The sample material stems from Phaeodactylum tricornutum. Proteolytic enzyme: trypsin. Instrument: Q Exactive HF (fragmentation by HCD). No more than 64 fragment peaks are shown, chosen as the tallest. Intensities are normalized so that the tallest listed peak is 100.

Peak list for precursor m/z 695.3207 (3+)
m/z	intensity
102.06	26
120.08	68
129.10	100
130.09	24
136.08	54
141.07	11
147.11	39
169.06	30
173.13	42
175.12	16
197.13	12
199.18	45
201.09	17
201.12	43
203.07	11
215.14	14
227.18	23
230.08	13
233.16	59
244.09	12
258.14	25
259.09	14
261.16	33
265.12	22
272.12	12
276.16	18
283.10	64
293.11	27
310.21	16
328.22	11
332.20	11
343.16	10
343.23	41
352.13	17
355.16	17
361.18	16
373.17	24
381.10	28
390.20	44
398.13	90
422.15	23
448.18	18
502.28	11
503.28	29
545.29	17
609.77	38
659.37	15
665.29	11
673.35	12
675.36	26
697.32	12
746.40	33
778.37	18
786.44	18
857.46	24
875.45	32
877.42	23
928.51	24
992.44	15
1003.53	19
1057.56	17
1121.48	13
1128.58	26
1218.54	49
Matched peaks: 102.06: a1 | 129.10: y1-H2O | 130.09: y1-NH3 | 136.08: Y immonium | 147.11: y1 | 169.06: b2-H2O | 258.14: y2-H2O | 276.16: y2 | 283.10: b3-H2O | 343.16: internal NDL | 373.17: y3-NH3 | 390.20: y3 | 398.13: b4-H2O | 422.15: internal YEE | 502.28: y9++ | 503.28: y4 | 659.37: y6 | 746.40: y7 | 778.37: y13++ | 875.45: y8
Top hit: EGNDLYEEMKESGVINEK
Confidence: 0.99
Chemical formula: C87H138N22O35S
Precursor mass error: -0.6 ppm
Share of listed intensity explained: 41%
Bond coverage: 9 of 17
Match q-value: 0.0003
From protein: ATP synthase subunit beta, chloroplastic (atpB, A0T0D2)
Precursor neutral mass: 2082.940 Da